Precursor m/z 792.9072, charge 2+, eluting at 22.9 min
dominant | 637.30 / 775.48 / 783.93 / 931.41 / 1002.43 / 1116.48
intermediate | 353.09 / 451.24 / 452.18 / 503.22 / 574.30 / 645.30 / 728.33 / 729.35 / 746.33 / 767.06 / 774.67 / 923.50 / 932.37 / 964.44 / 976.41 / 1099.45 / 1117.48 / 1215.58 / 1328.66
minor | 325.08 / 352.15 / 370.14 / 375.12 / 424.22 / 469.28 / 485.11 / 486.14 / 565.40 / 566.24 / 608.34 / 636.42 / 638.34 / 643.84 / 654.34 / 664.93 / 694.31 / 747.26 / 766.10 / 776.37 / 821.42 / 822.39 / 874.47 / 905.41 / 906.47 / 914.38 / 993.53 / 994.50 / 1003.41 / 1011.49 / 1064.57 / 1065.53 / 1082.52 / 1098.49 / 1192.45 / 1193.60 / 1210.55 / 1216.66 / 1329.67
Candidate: QQLVNAGQTAAQNNK (0.99)
Mods: none
Chemical formula: C64H109N23O24
Calculated mass: 1583.8016 Da
Error: -1.1 ppm
Measured neutral mass: 1583.800 Da
Order taken from the database: N13-K15
What each peak is:
p-H2O²⁺	783.93
y11	1116.48
y9	931.41
b6-NH3	637.30
y10	1002.43
y5	574.30
y7	746.33
y12	1215.58
b3-NH3	353.09
y11 isotope	1117.48
y7-H2O	728.33
y6	645.30
y13	1328.66
b4-NH3	452.18
b9-NH3	923.50
y9 isotope	932.37
b4-H2O	451.24
y11-NH3	1099.45
y4	503.22
b10-H2O	993.53
y3	375.12
y10 isotope	1003.41
b11-NH3	1065.53
y8	874.47
b8-NH3	822.39
b6-H2O	636.42
y13²⁺	664.93
b11-H2O	1064.57
b10	1011.49
b5-NH3	566.24
b11	1082.52
b3	370.14
y9-NH3	914.38
y4-NH3	486.14
b6	654.34
b5-H2O	565.40
y12²⁺	608.34
b8-H2O	821.42
y13 isotope	1329.67
y12 isotope	1216.66
b4	469.28
b7-NH3	694.31
b6-NH3 isotope	638.34
y7 isotope	747.26
y11-H2O	1098.49
b12	1210.55
b3-H2O	352.15

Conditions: Proteolysis: trypsin. Spectra were recorded on LTQ Orbitrap Velos using CID fragmentation. Fragment masses are of low resolution, good to about 0.5 m/z.